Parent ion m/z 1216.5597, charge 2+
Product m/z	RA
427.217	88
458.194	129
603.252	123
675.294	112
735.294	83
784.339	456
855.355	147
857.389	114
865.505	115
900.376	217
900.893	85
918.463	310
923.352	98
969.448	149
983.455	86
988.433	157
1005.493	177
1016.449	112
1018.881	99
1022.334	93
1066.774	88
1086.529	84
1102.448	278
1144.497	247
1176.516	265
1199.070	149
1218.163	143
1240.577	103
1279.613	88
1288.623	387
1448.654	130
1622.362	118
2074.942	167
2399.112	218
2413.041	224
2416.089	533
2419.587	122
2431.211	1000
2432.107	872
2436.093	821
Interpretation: GAPEALM[Oxidation]ANSGEPWSPSYLGPTSP
Confidence in the match: uncertain
Precursor neutral mass: 2431.105 Da
Assigned peaks: 2432.107 = precursor; 1288.623 = y12; 918.463 = y9; 1144.497 = b12; 1005.493 = y10

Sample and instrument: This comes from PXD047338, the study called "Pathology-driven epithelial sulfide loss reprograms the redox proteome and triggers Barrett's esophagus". Taxonomy: Homo sapiens. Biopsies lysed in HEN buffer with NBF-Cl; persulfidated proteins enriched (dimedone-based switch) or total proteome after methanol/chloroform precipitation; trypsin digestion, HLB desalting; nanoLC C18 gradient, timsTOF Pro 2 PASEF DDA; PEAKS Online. Recorded for this sample: material: esophageal biopsy. Proteins were cut into peptides with trypsin. Spectra from timsTOF Pro 2.